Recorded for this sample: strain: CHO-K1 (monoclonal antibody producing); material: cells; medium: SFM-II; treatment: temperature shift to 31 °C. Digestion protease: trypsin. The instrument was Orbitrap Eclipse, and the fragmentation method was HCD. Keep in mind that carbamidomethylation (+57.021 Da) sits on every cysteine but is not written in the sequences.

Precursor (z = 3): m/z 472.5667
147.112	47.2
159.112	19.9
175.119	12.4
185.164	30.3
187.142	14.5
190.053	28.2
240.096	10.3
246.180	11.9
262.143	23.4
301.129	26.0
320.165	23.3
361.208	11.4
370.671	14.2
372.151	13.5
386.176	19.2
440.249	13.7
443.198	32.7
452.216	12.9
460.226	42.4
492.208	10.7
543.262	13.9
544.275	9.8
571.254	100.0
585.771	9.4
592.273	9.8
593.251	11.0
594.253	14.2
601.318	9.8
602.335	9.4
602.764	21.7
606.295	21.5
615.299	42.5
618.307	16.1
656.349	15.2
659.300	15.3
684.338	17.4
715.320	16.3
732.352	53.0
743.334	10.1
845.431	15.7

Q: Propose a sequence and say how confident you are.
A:
1) RGGDGQINEQVDK (99%)

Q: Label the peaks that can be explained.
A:
147.112	y1
262.143	y2
361.208	y3
372.151	NEQ internal
386.176	b4
443.198	b5
543.262	a6
571.254	b6
618.307	y5
684.338	b7
715.320	y6-NH3
732.352	y6
845.431	y7

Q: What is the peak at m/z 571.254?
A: mz=571.254; ion=b6; description=the first 6 residues (RGGDGQ), charge 1+

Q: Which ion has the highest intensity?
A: The peak at m/z 571.254 belongs to b6, i.e. the first 6 residues (RGGDGQ), charge 1+.